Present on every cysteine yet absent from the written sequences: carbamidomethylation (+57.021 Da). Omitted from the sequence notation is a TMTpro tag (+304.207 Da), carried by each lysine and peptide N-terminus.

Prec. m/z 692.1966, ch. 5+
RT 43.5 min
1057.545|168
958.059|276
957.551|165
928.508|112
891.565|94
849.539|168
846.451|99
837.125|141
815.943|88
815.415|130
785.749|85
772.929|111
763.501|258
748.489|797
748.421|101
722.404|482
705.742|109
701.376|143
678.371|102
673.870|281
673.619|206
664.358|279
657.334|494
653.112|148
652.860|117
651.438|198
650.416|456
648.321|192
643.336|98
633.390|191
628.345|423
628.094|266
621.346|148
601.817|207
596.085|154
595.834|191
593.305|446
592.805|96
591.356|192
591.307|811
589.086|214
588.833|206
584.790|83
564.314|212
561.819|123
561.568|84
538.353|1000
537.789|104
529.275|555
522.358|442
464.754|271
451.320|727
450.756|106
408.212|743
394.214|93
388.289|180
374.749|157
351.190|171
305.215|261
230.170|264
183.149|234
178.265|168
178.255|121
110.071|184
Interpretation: TVEKDFDTHKEHEVTPISK (very strong)
Chemical formula: C130[13C]28H254N30[15N]8O46
Explained intensity: 28%
Protein match: Fibronectin type III and SPRY domain-containing protein 2 (Fsd2, Q8BZ52)
Residues: 156-174
Precursor neutral mass: 3455.947 Da
Order taken from the database: T1-D5, F6-D7, H9-E11, H12-E13
Ions assigned: 451.320: y1, 538.353: y2, 651.438: y3, 748.489: y4, 374.749: y4++, 849.539: y5, 591.356: b5++, 722.404: b7++, 772.929: b8++, 748.421: b11+++, 837.125: b13+++, 110.071: Imm-H, 305.215: whole tag

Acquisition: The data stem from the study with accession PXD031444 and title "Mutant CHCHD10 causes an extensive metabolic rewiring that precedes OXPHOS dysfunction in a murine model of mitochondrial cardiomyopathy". Source species: Mus musculus. Digestion was done with trypsin. The mass spectrometer used was Orbitrap Fusion Lumos, with HCD as the fragmentation method.